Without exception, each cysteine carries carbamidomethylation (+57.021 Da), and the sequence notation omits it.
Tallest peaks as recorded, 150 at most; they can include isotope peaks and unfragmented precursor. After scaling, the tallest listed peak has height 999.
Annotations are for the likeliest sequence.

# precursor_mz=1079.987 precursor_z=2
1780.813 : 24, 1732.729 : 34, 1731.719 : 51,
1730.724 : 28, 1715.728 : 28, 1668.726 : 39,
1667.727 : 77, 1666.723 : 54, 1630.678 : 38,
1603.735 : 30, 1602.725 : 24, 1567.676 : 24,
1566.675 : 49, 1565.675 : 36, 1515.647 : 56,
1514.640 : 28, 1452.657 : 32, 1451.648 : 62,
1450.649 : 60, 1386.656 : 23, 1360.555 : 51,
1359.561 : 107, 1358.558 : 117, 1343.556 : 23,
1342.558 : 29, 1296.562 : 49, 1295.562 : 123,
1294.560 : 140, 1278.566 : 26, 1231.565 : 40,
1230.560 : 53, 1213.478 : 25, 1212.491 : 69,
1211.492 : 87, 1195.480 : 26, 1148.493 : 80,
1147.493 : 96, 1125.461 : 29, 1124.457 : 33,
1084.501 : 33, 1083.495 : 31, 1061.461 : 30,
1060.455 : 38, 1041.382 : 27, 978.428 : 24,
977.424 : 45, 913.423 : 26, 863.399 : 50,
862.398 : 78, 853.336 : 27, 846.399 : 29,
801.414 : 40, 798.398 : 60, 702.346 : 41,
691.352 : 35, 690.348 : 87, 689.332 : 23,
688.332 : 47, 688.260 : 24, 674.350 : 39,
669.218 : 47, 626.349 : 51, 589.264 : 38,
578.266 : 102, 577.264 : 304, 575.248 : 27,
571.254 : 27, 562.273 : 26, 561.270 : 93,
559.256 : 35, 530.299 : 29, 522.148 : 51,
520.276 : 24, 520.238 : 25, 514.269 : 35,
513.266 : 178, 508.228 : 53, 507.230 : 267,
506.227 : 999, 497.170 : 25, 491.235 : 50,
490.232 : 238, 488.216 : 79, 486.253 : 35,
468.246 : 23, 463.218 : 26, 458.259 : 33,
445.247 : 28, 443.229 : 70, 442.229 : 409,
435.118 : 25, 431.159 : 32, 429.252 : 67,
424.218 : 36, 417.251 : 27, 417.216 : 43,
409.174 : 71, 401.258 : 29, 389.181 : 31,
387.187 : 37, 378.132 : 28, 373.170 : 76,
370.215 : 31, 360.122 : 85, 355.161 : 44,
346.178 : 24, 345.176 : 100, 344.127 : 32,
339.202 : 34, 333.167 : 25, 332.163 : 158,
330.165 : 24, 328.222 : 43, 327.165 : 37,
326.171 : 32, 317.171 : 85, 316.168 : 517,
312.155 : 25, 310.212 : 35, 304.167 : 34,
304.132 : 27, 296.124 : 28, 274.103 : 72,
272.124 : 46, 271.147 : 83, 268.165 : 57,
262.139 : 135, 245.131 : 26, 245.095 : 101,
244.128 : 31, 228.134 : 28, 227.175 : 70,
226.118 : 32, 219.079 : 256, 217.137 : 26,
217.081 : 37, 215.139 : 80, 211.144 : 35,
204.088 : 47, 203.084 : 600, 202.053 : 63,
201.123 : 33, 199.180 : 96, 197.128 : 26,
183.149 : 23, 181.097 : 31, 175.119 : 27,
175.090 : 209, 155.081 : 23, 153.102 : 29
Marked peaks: 262.139 -> y2; 409.174 -> y3; 506.227 -> y4; 577.264 -> y5; 690.348 -> y6; 862.398 -> y8; 977.424 -> y9; 1124.457 -> y10; 1211.492 -> y11; 1358.558 -> y12; 1514.640 -> y14; 1730.724 -> y16; 203.084 -> b2; 316.168 -> b3; 429.252 -> b4; 530.299 -> b5; 702.346 -> b7; 801.414 -> b8; 244.128 -> y2-H2O; 345.176 -> y3-CH4SO; 442.229 -> y4-CH4SO; 488.216 -> y4-H2O; 513.266 -> y5-CH4SO; 559.256 -> y5-H2O; 626.349 -> y6-CH4SO; 798.398 -> y8-CH4SO; 913.423 -> y9-CH4SO; 1060.455 -> y10-CH4SO; 1147.493 -> y11-CH4SO; 1294.560 -> y12-CH4SO; 1450.649 -> y14-CH4SO; 1565.675 -> y15-CH4SO; 1666.723 -> y16-CH4SO; 175.090 -> a2; 401.258 -> a4; 674.350 -> a7; 197.128 -> int. IT-H2O; 199.180 -> int. II-CO; 215.139 -> int. IT; 217.081 -> int. TD; 217.137 -> int. MI-CO; 227.175 -> int. II; 245.095 -> int. PM[+15.9949]; 245.131 -> int. MI; 272.124 -> int. DGV; 274.103 -> int. TDG; 304.167 -> int. GVF; 310.212 -> int. IIT-H2O; 312.155 -> int. ITD-H2O; 328.222 -> int. IIT; 330.165 -> int. ITD; 360.122 -> int. PM[+15.9949]D; 373.170 -> int. TDGV; 387.187 -> int. ITDG; 431.159 -> int. APM[+15.9949]D; 435.118 -> int. M[+15.9949]DGD; 497.170 -> int. FSM[+15.9949]D; 204.088 -> b2 iso1; 317.171 -> b3 iso1; 346.178 -> y3-CH4SO iso1; 443.229 -> y4-CH4SO iso1; 507.230 -> y4 iso1; 514.269 -> y5-CH4SO iso1; 578.266 -> y5 iso1; 691.352 -> y6 iso1; 863.399 -> y8 iso1; 978.428 -> y9 iso1; 1061.461 -> y10-CH4SO iso1; 1125.461 -> y10 iso1; 1148.493 -> y11-CH4SO iso1; 1212.491 -> y11 iso1; 1295.562 -> y12-CH4SO iso1; 1296.562 -> y12-CH4SO iso2; 1359.561 -> y12 iso1; 1360.555 -> y12 iso2; 1451.648 -> y14-CH4SO iso1; 1452.657 -> y14-CH4SO iso2; 1566.675 -> y15-CH4SO iso1; 1567.676 -> y15-CH4SO iso2; 1667.727 -> y16-CH4SO iso1; 1668.726 -> y16-CH4SO iso2; 1731.719 -> y16 iso1; 1732.729 -> y16 iso2
Top candidate: AMIITDGVFSM[+15.9949]DGDIAPM[+15.9949]DK (99%)
Mods: oxidation on M11 and oxidation on M18 | Elemental formula: C91H147N21O33S3 | Calculated mass: 2157.9632 Da | From protein: 8-amino-7-oxononanoate synthase (COPRO5265_1289, B5Y9Z4)

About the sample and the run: Protein digestion was performed with trypsin. These are HCD spectra acquired on Q Exactive.